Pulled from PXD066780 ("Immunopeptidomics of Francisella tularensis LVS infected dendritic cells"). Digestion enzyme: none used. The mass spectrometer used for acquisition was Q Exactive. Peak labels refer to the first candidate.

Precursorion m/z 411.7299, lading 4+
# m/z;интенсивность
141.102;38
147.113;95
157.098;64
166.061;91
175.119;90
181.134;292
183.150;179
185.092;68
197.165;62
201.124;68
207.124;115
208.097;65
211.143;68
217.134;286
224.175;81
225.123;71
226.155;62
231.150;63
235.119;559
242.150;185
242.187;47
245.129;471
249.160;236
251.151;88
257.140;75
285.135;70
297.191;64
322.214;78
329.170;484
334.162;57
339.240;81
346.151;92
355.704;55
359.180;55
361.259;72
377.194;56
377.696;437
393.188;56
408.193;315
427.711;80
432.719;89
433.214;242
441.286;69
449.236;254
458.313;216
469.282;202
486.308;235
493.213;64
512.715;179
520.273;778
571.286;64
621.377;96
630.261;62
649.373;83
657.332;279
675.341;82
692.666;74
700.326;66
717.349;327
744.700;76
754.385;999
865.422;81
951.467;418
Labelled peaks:
147.113,y1
449.236,y5
225.123,y5++
520.273,y6
657.332,y7
329.170,y7++
754.385,y8
377.696,y8++
242.187,b2
339.240,b3
486.308,b4
649.373,b5
201.124,y2-NH3
865.422,y9-NH3
432.719,y9-H2O++
433.214,y9-NH3++
571.286,y11-NH3++
224.175,b2-H2O
322.214,b3-NH3
469.282,b4-NH3
458.313,a4
621.377,a5
183.150,IP-CO internal
207.124,PH-CO internal
211.143,IP internal
217.134,PF-CO internal
235.119,PH internal
242.150,LQ internal
245.129,PF internal
393.188,PHAS internal
408.193,PFY internal
Best candidate: KIPFYLQPHASSGAK
ID confidence: confident, 99%
PTMs: none; Molecular formula: C77H118N20O20; Theoretical neutral mass: 1642.8831 Da; Mass error: +4.5 ppm; Share of listed intensity explained: 69%; Backbone bonds with an ion: 9 of 14; Protein's organism: Mus musculus